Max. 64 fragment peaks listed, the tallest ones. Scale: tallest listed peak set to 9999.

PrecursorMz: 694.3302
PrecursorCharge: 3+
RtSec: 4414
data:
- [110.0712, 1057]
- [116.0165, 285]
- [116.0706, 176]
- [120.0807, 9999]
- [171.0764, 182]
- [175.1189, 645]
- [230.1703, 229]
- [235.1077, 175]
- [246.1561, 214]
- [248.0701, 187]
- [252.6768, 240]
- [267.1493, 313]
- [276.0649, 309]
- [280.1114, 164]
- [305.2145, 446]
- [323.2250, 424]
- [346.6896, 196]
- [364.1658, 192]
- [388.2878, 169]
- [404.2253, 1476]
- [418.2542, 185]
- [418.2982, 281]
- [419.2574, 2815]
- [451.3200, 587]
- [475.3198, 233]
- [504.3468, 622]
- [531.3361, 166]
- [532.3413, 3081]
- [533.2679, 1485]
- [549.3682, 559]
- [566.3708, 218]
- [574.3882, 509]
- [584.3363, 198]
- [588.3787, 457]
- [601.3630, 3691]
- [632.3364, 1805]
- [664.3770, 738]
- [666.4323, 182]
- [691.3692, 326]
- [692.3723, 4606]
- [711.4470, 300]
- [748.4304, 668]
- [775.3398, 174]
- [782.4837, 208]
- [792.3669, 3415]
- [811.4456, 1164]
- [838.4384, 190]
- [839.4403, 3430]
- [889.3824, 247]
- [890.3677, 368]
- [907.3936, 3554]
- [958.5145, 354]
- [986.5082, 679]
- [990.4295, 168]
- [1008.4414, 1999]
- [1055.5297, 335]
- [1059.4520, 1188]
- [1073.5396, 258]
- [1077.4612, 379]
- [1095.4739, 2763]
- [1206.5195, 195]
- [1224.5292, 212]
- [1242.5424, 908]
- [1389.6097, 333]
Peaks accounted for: y(1) +R (175.1189), y(2) +A (246.1561), y(4) +GT (404.2253), y(5) +E (533.2679), y(6) +V (632.3364), y(7) +C[Carbamidomethyl] (792.3669), y(8) +N[Deamidated] (907.3936), y(9) +T (1008.4414), y(10) +S (1095.4739), y(11) +F (1242.5424), y(12) +F (1389.6097), b(1) +[TMTpro]-N (419.2574), b(2) +I (532.3413), b(3) +C[Carbamidomethyl] (692.3723), b(4) +F (839.4403), b(5) +F (986.5082), b(6) +S (1073.5396), y(7)-NH3 (775.3398), y(8)-H2O (889.3824), y(8)-NH3 (890.3677), y(9)-H2O (990.4295), y(10)-H2O (1077.4612), y(11)-H2O (1224.5292), b(6)-H2O (1055.5297), a(2) (504.3468), a(3) (664.3770), a(4) (811.4456), a(5) (958.5145), internal-FS (235.1077), internal-N[Deamidated]C[Carbamidomethyl]-CO (248.0701), internal-N[Deamidated]C[Carbamidomethyl] (276.0649), F immonium (120.0807), whole tag (305.2145)
Top hit: [TMTpro]-NIC[Carbamidomethyl]FFSTN[Deamidated]C[Carbamidomethyl]VEGTAR (prob. 99%)
Modifications: a TMTpro tag on the N-terminus, carbamidomethylation on C3, deamidation on N8 and carbamidomethylation on C9; Chemical formula: C82[13C]7H138N22[15N]2O29S2; Calculated monoisotopic mass: 2079.9679 Da; Matched intensity: 78%; Backbone bonds with an ion: 13 of 14; Protein match: Sodium/potassium-transporting ATPase subunit alpha-2 (Atp1a2, P06686); Organism: Rattus norvegicus; Neutral mass: 2079.969 Da; Residues the ladder does not order: G12-T13

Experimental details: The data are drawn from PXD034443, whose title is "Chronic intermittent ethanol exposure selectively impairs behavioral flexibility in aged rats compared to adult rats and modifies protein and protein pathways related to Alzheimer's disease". Species sampled: Rattus norvegicus. Experimental condition: material: hippocampus; time: aged (70 weeks old at start); tmt mix: ethanol gavage and water gavage rats; fraction: 4. The proteins had been digested by trypsin. The instrument was Q Exactive HF.